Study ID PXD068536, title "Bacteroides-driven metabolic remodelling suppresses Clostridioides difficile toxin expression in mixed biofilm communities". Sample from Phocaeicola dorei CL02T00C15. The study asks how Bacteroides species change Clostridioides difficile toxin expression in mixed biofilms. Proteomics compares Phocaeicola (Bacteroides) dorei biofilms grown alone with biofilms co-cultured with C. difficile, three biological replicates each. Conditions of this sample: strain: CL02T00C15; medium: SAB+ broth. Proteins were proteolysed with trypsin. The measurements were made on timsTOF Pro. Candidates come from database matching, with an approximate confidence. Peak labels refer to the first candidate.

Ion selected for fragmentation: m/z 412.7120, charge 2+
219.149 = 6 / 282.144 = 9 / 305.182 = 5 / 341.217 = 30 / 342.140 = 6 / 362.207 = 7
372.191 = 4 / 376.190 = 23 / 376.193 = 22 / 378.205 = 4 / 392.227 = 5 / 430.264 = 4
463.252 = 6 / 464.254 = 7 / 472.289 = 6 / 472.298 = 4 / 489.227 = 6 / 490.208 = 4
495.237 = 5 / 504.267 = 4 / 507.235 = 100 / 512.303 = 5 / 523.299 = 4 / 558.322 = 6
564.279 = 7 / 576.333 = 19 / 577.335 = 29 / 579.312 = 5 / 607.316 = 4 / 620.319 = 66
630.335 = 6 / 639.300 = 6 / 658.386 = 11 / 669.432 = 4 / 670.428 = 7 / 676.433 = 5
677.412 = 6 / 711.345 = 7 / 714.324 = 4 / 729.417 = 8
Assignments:
m/z 376.193: y3 +SNR
m/z 507.235: y4 +M
m/z 620.319: y5 +I
m/z 489.227: y4-H2O
m/z 490.208: y4-NH3
Proposed peptides: {"GFIMSNR": 0.90}
Modifications: none | Formula: C35H57N11O10S | Explained intensity: 42% | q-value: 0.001 | Precursor neutral mass: 823.409 Da